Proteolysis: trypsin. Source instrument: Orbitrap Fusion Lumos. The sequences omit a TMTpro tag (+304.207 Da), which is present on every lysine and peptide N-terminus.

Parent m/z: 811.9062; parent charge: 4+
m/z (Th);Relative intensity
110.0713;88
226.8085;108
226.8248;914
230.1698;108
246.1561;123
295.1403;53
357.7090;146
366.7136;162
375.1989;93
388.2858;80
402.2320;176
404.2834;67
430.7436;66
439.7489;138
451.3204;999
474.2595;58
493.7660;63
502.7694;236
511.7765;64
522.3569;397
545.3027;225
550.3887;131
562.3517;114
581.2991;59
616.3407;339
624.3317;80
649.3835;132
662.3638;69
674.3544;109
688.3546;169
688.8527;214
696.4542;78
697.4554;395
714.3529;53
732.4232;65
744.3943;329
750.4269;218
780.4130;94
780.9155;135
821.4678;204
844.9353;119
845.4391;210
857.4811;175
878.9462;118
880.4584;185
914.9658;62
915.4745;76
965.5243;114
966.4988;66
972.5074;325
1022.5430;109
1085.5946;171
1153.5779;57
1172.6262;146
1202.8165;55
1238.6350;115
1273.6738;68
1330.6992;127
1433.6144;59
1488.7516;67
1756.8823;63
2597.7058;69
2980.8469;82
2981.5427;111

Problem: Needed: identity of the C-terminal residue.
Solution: It is arginine (R).

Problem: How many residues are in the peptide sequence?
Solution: It contains 30 residues.

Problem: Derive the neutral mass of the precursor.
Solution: 3243.596 Da, which is the difference m/z − 1.00728 multiplied by 4.

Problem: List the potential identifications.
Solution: VGTSTAGSGMTFSPSQNGTSLDLQAGLEAR
Confidence: 99%

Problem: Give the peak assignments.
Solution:
246.1561  y2
375.1989  y3
404.2834  b1
545.3027  y5
562.3517  b3
616.3407  y6
649.3835  b4
714.3529  y14-NH3++
732.4232  b5-H2O
744.3943  y7
750.4269  b5
821.4678  b6
857.4811  y8
878.9462  y17++
965.5243  b8
972.5074  y9
1022.5430  b9
1085.5946  y10
1153.5779  b10
1172.6262  y11
1273.6738  y12
1330.6992  y13
1756.8823  y17

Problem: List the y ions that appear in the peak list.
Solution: y2, y3, y5, y6, y7, y8, y9, y10, y11, y12, y13 and y17.

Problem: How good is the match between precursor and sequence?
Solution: The m/z should be 811.9073 in theory, so the error is -1.4 ppm.